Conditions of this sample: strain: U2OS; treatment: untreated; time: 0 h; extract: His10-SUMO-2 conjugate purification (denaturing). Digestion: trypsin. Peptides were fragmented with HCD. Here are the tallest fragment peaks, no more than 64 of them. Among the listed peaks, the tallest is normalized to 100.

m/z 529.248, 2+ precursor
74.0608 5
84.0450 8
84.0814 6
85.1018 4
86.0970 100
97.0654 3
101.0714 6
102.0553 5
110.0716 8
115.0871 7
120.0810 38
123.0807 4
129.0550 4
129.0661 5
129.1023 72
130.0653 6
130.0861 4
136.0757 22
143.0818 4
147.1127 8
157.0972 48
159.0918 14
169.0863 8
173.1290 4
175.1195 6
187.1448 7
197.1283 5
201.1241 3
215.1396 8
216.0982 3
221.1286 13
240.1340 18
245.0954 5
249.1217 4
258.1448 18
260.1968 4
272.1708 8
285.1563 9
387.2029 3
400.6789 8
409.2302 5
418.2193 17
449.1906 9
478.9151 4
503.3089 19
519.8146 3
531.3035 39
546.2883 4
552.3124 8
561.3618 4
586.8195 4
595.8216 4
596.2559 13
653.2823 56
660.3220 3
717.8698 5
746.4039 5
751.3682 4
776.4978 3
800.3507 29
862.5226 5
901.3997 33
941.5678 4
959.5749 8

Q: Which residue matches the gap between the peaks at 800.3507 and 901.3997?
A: The gap is 101.0490, which matches threonine (T), residue mass 101.0477.

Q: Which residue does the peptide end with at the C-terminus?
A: Arginine (R)

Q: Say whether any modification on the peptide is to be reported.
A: Yes, carbamylation on the N-terminus and carbamidomethylation on C7.

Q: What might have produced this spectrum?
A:
  [Carbamyl]-ITFGFNC[Carbamidomethyl]R: 99%

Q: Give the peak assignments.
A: 175.1195 [y1], 449.1906 [y3], 596.2559 [y4], 653.2823 [y5], 800.3507 [y6], 400.6789 [y6++], 901.3997 [y7], 157.0972 [b1], 258.1448 [b2], 240.1340 [b2-H2O], 387.2029 [b3-H2O], 129.1023 [a1], 221.1286 [internal TF-CO], 249.1217 [internal TF], 74.0608 [T immonium], 86.0970 [L/I immonium], 120.0810 [F immonium]

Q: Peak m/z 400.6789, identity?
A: m/z 400.6789, ion y6++, the last 6 residues (FGFNCR), charge 2+.

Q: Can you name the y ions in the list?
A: y1, y3, y4, y5, y6 and y7.

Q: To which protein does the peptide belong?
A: MORC family CW-type zinc finger protein 3 (MORC3, Q14149), residues 301 to 308.

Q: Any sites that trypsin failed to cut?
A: It has none.